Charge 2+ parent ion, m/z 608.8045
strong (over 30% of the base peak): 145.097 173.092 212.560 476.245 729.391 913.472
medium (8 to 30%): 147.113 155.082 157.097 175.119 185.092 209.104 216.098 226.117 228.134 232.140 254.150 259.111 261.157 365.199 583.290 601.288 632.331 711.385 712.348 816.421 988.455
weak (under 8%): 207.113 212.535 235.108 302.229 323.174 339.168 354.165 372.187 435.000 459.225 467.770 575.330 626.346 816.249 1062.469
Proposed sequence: TAMPSPGVSQNK
Certainty: 0.99
PTMs: none | Molecular formula: C50H85N15O18S | Error: +2.2 ppm | Share of listed intensity explained: 65% | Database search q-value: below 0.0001 | Protein match: B-cell CLL/lymphoma 9-like protein (BCL9L, Q86UU0) | Taxon: Homo sapiens | Order not shown by the fragments: T1-A2, G7-V8, S9-Q10
Annotated peaks: a(2) at 145.097, y(1) at 147.113, b(2)-H2O at 155.082, internal GV at 157.097, b(2) at 173.092, internal PS at 185.092, internal SQ at 216.098, internal PGV at 254.150, y(2) at 261.157, internal PSPG at 339.168, y(7)^2+ at 365.199, y(3)-NH3 at 372.187, y(4) at 476.245, y(6) at 632.331, y(7) at 729.391, y(8) at 816.421, y(9) at 913.472

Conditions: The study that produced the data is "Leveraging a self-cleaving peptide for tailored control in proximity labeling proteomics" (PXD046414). The sample comes from Homo sapiens. The sample: material: cells; extract: streptavidin pull-down of biotinylated proteins. Protease used: trypsin. Instrument used: Q Exactive HF. Fragment m/z values are singly charged equivalents where a charge could be assigned, and as recorded otherwise.